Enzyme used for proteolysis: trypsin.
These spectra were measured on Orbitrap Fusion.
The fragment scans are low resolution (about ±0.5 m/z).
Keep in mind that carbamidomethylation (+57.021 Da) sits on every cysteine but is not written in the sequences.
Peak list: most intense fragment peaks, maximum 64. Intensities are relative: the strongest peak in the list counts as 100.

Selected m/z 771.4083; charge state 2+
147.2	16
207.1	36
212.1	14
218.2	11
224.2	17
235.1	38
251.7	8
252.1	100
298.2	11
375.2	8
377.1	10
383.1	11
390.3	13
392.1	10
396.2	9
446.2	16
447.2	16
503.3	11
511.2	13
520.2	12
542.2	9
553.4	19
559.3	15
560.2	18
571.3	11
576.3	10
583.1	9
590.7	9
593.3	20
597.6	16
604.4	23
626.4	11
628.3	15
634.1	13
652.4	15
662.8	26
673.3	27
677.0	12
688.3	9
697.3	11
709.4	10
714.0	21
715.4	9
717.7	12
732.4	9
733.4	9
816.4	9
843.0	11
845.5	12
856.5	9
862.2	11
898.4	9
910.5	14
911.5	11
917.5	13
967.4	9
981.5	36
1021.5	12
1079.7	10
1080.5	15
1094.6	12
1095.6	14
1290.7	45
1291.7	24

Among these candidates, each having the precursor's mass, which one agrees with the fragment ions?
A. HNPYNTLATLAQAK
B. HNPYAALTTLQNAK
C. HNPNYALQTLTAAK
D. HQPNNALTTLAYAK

C
b and y ions that find a matching peak: 8 for A, 8 for B, 15 for C and 4 for D.

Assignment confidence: 99%
Interpreted peaks: {"147.2": "y_1 +K", "218.2": "y_2 +A", "390.3": "y_4 +TA", "503.3": "y_5 +L", "604.4": "y_6 +T", "732.4": "y_7 +Q", "845.5": "y_8 +L", "1079.7": "y_10 +YA", "1290.7": "y_12 +PN", "252.1": "b_2 +HN", "626.4": "b_5 +PNY", "697.3": "b_6 +A", "715.4": "y_7-NH3", "235.1": "b_2-NH3", "446.2": "b_4-NH3", "1021.5": "b_9-H2O", "224.2": "a_2", "1291.7": "y_12 isotope"}